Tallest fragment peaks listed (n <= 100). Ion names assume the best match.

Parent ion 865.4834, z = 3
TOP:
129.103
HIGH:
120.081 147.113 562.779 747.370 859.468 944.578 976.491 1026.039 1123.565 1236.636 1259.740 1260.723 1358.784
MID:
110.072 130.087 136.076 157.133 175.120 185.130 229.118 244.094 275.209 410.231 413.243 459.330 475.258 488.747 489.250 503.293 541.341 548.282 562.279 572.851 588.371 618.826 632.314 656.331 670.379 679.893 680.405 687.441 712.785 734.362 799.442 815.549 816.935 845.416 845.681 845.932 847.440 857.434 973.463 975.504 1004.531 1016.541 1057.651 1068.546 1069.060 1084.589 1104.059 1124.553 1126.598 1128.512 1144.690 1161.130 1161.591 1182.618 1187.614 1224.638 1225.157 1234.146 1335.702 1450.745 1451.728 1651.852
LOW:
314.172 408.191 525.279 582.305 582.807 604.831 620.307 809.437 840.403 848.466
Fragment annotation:
mz,ion
147.11,y1
275.21,y2
459.33,y4
588.37,y5
687.44,y6
815.55,y7
944.58,y8
1057.65,y9
1144.69,y10
572.85,y10 2+
1259.74,y11
1358.78,y12
679.89,y12 2+
620.31,b5
734.36,b6
847.44,b7
976.49,b8
488.75,b8 2+
1123.57,b9
562.28,b9 2+
1236.64,b10
618.83,b10 2+
1335.70,b11
1450.75,b12
1068.55,b18 2+
1104.06,b19 2+
1224.64,b21 2+
129.10,y1-H2O
130.09,y1-NH3
489.25,b4-NH3
816.94,b14-H2O 2+
859.47,parent-H2O 3+
157.13,AL-CO internal
185.13,AL internal
229.12,VE internal
314.17,EAL internal
413.24,VEAL internal
475.26,FIVD internal
120.08,imm F
562.78,b9 2+ isotope
Match: FTTRNNIEFIVDSLEKVEALKK
Confidence: secure
Modified residues: none
Calculated mass: 2593.4116 Da
Mass error: +6.5 ppm
Explained intensity: 60%
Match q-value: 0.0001
From protein: Dissimilatory sulfite reductase beta subunit (SAMN02745219_00873, A0A1M6DA33)
Precursor neutral mass: 2593.428 Da

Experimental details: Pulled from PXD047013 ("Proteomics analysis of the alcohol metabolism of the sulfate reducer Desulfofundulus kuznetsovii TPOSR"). The sample was sourced from Desulfofundulus sp. TPOSR. Conditions of this sample: strain: TPOSR (DSM 110707); genome: GCF_011393055.1; material: cells; treatment: lactate (20 mM) as electron donor; time: mid-exponential phase. The proteins had been digested by trypsin. Peptides were fragmented with HCD and the spectra were recorded on Orbitrap Exploris 480.